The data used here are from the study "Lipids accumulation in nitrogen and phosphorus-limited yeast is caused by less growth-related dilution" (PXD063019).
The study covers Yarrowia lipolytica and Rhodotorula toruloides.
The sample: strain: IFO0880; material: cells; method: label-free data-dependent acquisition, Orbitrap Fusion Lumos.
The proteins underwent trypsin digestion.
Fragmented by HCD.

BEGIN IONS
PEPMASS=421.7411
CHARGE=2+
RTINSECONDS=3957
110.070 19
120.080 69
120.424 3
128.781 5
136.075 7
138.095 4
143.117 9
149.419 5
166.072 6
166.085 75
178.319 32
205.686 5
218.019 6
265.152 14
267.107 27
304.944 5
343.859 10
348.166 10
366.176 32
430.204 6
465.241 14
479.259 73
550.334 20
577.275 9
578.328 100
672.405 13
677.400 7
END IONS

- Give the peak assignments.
  166.085 [y1], 265.152 [y2], 267.107 [b2], 366.176 [b3], 479.259 [b4], 578.328 [b5], 677.400 [b6], 348.166 [b3-H2O], 550.334 [a5], 110.070 [imm. H], 120.080 [imm. F]

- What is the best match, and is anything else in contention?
  HEVIVVF
P(correct): 98%
Not ruled out: nothing close

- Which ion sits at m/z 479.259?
  It is b4 at m/z 479.259: the first 4 residues (HEVI), charge 1+.

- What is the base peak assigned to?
  At m/z 578.328: b5, corresponding to the first 5 residues (HEVIV), charge 1+.